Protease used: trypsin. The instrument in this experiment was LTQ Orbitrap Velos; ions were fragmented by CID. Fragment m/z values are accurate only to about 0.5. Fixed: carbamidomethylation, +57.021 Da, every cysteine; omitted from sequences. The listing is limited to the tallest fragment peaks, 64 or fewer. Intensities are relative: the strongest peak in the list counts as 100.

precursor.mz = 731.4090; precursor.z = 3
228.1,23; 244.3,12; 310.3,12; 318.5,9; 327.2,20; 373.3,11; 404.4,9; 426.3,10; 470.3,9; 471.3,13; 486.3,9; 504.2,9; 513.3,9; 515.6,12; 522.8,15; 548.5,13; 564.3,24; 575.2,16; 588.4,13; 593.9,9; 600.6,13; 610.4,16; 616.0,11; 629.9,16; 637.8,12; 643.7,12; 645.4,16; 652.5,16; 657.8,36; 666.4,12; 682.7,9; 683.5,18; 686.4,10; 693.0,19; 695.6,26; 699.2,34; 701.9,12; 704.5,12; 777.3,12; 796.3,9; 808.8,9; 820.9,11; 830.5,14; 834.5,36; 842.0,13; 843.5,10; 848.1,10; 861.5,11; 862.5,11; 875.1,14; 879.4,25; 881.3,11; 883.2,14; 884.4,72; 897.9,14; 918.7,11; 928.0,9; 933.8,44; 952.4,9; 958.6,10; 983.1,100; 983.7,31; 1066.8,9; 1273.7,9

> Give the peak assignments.
ion	m/z
y2	310.3
y10^2+	564.3
y12^2+	699.2
y14^2+	777.3
y15^2+	834.5
y16^2+	884.4
y17^2+	933.8
y18^2+	983.1
b2	228.1
b3	327.2
b4	426.3
b8	796.3
b9	952.4
b16^2+	848.1

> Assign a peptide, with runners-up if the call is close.
1. NIVVVDGVRIPFLQSGTSYK (prob. 98%)